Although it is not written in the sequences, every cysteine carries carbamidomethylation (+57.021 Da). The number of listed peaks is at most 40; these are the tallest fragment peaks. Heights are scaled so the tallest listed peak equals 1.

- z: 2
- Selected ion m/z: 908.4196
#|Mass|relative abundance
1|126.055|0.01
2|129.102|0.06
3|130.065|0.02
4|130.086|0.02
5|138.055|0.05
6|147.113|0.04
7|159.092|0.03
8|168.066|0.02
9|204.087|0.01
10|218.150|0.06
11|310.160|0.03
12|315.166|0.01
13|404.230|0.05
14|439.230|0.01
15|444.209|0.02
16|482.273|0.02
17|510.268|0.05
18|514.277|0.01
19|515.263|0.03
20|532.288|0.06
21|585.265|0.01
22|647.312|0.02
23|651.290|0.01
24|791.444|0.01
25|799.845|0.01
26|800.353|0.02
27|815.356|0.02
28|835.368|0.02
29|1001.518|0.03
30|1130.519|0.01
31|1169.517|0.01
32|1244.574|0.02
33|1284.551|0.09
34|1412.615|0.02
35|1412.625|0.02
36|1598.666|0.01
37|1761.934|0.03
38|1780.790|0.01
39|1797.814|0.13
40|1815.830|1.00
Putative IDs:
- KGEEQNEK[+226.0776]DQWAK, probability 90%
PTMs: biotinylation on K8
Formula: C77H118N22O27S
Monoisotopic mass: 1814.8257 Da
Matched intensity: 78%
Protein: Sodium stibogluconate resistance protein (Tb07.27E10.660, Q57ZF5)
Location: 67-79
Species: Trypanosoma brucei
Neutral mass: 1814.825 Da
Stretches of unproven order: K1-E3
Ions assigned:
- y(1)-H2O, 129.10
- y(1)-NH3, 130.09
- y(1), 147.11
- imm(W), 159.09
- y(2), 218.15
- b(3), 315.17
- y(3), 404.23
- b(4), 444.21
- y(4)-H2O, 514.28
- y(4)-NH3, 515.26
- y(4), 532.29
- b(8)^2+, 585.27
- y(5), 647.31
- b(11)^2+, 799.85
- b(11)^2+ isotope, 800.35
- b(7), 815.36
- b(12)^2+, 835.37
- y(7), 1130.52
- b(8), 1169.52
- y(8), 1244.57
- b(9), 1284.55
- b(10), 1412.62
- p, 1815.83

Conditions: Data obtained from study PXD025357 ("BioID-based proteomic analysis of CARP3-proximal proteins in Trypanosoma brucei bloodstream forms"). This one is from Trypanosoma brucei. The proteins underwent trypsin digestion. Instrument: Q Exactive. The peak lists were processed by MaxQuant, which moves fragments of known charge to their 1+ m/z.